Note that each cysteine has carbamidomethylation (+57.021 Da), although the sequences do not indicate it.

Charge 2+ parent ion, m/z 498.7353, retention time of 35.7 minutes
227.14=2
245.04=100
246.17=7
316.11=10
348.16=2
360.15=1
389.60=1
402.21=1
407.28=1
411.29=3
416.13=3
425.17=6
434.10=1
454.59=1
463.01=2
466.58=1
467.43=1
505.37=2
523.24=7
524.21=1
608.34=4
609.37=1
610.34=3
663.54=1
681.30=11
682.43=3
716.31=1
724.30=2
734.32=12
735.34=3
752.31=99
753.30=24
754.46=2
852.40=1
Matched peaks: 245.04: y2; 316.11: y3; 523.24: b5; 610.34: b6; 681.30: b7; 752.31: b8; 425.17: b9^2; 505.37: b5-H2O; 734.32: b8-H2O; 524.21: b5+i; 682.43: b7+i; 753.30: b8+i
Matches: {"GSKSYSAAPE": "near certain"}
Formula: C42H65N11O17
Backbone bonds with an ion: 5 of 9
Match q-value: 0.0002
Source protein: Pre-mRNA-splicing factor srp2 (srp2, P78814)
Residues: 313-322
Species: Schizosaccharomyces pombe
Stretches of unproven order: G1-Y5

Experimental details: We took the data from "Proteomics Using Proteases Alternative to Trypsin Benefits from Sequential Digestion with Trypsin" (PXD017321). The material is from Schizosaccharomyces pombe OY26. Sample conditions: strain: oy26; material: whole cell lysate; extract: in-gel digest with GluC. The enzyme used for digestion was Glu-C. Measured on LTQ Orbitrap Elite (CID). Fragment tolerance: 0.5 m/z.